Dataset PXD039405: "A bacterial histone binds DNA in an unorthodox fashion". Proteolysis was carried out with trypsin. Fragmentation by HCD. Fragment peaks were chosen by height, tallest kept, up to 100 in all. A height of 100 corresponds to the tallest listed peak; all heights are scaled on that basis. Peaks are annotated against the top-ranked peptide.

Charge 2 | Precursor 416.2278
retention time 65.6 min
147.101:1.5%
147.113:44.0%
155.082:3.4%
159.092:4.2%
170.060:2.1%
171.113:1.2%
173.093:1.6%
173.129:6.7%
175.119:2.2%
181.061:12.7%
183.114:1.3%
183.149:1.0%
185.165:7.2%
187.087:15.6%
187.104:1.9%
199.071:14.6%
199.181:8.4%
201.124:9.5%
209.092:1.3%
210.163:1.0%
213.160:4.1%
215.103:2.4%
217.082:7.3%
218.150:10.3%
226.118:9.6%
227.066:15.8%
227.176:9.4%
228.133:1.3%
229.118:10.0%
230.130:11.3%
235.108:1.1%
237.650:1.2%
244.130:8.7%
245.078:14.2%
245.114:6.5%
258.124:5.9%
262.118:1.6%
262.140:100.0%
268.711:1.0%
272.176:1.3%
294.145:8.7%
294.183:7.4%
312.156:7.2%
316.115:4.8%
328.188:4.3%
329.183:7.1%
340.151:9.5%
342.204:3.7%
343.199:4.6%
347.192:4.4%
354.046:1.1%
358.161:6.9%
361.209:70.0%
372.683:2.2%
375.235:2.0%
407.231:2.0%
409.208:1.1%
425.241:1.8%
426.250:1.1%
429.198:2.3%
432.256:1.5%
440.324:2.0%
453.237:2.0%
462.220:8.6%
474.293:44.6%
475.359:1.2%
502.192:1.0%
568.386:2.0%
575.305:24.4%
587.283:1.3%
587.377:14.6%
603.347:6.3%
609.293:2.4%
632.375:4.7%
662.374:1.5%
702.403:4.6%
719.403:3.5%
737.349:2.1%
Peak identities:
mz,ion
262.140,y2
361.209,y3
474.293,y4
147.113,y1
227.066,b2-H2O
587.377,y5
245.078,b2
229.118,internal DL
201.124,internal DL-CO
340.151,b3-H2O
227.176,internal LL
244.130,y2-H2O
199.181,internal LL-CO
217.082,a2
185.165,internal LV-CO
358.161,b3
245.114,y2-NH3
343.199,y3-H2O
702.403,y6
328.188,internal LVD
213.160,internal LV
342.204,internal DLL
215.103,internal VD
453.237,b4-H2O
237.650,y4++
Best candidate: EDLLVDK
Est. probability: 99%
Theoretical neutral mass: 830.4385 Da
Precursor error: +3.0 ppm
Bond coverage: 6 of 6
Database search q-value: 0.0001
From protein: Transcription termination factor Rho (rho, A0A1Z3NDS0)
Taxon: Bdellovibrio bacteriovorus